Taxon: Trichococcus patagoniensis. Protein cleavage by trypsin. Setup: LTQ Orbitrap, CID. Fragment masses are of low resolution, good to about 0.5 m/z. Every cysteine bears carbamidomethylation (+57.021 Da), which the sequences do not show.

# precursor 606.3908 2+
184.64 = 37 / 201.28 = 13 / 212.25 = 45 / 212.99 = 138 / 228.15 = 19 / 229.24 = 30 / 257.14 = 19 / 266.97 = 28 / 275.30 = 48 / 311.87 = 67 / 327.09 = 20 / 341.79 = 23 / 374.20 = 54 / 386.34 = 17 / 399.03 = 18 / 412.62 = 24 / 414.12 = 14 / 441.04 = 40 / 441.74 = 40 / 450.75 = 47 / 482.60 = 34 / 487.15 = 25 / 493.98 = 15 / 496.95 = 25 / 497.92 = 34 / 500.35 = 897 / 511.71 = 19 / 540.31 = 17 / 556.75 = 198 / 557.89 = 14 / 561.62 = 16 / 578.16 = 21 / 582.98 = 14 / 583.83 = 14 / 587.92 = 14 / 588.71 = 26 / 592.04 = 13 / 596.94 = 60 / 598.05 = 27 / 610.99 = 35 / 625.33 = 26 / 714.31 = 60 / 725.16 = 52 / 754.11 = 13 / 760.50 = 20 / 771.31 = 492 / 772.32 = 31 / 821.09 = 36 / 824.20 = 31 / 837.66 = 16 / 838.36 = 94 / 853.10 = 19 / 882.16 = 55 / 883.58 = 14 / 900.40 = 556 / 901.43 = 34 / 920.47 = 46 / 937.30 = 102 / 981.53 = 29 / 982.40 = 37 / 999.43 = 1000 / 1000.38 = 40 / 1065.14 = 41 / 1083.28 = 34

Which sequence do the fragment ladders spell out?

The uncharged mass of the precursor at m/z 606.3908 (2+) is 1210.767 Da.

y ladder, read from the C-terminal end, beginning with water plus a proton (19.018):
y(n) 374.20: +355.18 = residues left unassigned
y(n) 487.15: +112.95 = L/I
y(n) 714.31: +227.16 = possibly A + R, or K/Q + V, or L/I + N (order not shown)
y(n) 771.31: +57.00 = G
y(n) 900.40: +129.09 = E
y(n) 999.43: +99.03 = V
Mass difference, last y ion to MH+: 212.34 = possibly D + P, or L/I + V (order not shown)

For the b series, read from the N-terminus and start from a proton (1.007):
b2 212.99: +211.98 = possibly D + P, or L/I + V (order not shown)
b3 311.87: +98.88 = V
b4 441.04: +129.17 = E
b(n) 725.16: +284.12 = possibly F + H, or H + M(+15.99), or K/Q + R (order not shown)
b(n) 838.36: +113.20 = L/I
b(n) 937.30: +98.94 = V
What is left from the last b ion to MH+ less water: 256.46 = possibly K/Q + K/Q

From these steps alone: [211.98 Da]VEG[227.16 Da]LV[256.46 Da]. Each L may be isoleucine.

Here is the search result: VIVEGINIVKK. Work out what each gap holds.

VI weighs 212.152, for the gap of 211.98.
IN weighs 227.127, for the gap of 227.16.
KK weighs 256.190, for the gap of 256.46.
The whole peptide comes to 1210.765 Da, against 1210.767 measured.

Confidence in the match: firm
Annotation: 374.20: y3; 487.15: y4; 714.31: y6; 771.31: y7; 900.40: y8; 450.75: y8++; 999.43: y9; 500.35: y9++; 556.75: y10++; 212.99: b2; 311.87: b3; 441.04: b4; 725.16: b7; 838.36: b8; 937.30: b9; 981.53: y9-H2O; 982.40: y9-NH3; 920.47: b9-NH3; 772.32: y7 M+1; 901.43: y8 M+1; 1000.38: y9 M+1